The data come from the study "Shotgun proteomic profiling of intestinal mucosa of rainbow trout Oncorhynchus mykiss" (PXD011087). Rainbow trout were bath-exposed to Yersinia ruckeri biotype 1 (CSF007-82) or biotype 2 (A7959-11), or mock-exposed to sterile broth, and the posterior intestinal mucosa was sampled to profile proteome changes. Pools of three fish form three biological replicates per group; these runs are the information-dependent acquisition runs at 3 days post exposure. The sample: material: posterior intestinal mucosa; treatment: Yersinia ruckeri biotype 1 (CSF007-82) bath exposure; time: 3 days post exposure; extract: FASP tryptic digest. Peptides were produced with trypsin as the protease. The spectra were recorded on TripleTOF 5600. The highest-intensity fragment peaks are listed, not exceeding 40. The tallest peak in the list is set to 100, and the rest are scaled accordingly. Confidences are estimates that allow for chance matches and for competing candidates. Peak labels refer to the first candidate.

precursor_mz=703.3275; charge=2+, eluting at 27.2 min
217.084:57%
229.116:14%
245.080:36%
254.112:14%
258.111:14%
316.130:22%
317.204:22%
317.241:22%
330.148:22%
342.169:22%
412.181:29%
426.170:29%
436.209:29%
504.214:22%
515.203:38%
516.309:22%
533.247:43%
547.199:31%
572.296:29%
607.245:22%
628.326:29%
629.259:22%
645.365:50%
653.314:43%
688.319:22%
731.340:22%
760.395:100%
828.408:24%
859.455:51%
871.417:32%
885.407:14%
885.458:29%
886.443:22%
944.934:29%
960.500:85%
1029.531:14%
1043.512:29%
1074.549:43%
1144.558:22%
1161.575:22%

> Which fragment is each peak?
[(516.309, "y5"), (645.365, "y6 +E"), (760.395, "y7 +D"), (859.455, "y8 +V"), (960.500, "y9 +T"), (1074.549, "y10 +N"), (1161.575, "y11 +S"), (245.080, "b2 +DE"), (547.199, "b5 +SNT"), (628.326, "y6-NH3"), (1144.558, "y11-NH3"), (572.296, "y11-H2O^2+"), (217.084, "a2")]

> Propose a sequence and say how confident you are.
DESNTVDEAQAVK
Est. probability: 99%

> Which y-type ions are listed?
y5, y6, y7, y8, y9, y10 and y11.